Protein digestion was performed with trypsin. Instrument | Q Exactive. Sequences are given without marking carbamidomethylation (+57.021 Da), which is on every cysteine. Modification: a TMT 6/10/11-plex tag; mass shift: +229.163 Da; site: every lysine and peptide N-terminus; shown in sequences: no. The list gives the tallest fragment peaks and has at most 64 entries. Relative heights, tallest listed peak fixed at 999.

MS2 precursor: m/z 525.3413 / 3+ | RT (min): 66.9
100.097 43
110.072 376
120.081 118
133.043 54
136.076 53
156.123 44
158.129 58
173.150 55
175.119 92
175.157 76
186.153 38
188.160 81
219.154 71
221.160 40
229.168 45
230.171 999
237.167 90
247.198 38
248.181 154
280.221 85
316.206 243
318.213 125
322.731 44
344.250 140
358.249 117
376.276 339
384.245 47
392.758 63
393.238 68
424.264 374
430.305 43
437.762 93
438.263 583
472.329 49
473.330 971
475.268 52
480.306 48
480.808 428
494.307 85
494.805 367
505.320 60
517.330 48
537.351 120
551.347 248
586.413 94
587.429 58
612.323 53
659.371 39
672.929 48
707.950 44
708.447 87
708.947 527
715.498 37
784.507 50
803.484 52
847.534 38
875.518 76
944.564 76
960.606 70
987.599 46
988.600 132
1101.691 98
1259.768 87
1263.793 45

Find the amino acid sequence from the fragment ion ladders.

The precursor has m/z 525.3413 and charge 3+, which gives a neutral mass of 1573.002 Da.

Start at 19.018 (water plus a proton) and follow the y series from the C-terminus:
y1 376.276: +357.258 = K(+229.16)
y2 473.330: +97.054 = P
y3 586.413: +113.083 = L/I
Delta (MH+ - last y): 987.60 = a gap, left open

b series, N-terminal residue first, counted from a proton (1.007):
b1 587.429: +586.422 = K(+229.16) with the terminal +229.16
b 875.518: +288.089 = a gap that fits C(+57.02) + Q (order open)
b 988.600: +113.082 = L/I
b 1101.691: +113.091 = L/I
Whole peptide (MH+, less water) minus the last b ion: 454.31 = a gap that fits K(+229.16) + P (order open)

Reading, N- to C-terminus: K<288.089>LLPK (unresolved stretches are given as masses). Leu and Ile weigh the same, so both are written L.

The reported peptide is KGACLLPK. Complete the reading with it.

288.089: GAC[Carbamidomethyl], 288.089 by calculation
Its calculated mass is 1572.999 Da, and the precursor gives 1573.002.

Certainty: 99%
Fragment ions: {"133.043": "imm. C(cam)", "230.171": "tag ion", "237.167": "y2 2+", "322.731": "b2 2+", "358.249": "b3 2+", "376.276": "y1", "438.263": "b4 2+", "473.330": "y2", "494.805": "b5 2+", "551.347": "b6 2+", "586.413": "y3", "587.429": "b1", "875.518": "b4", "960.606": "a5", "988.600": "b5", "1101.691": "b6"}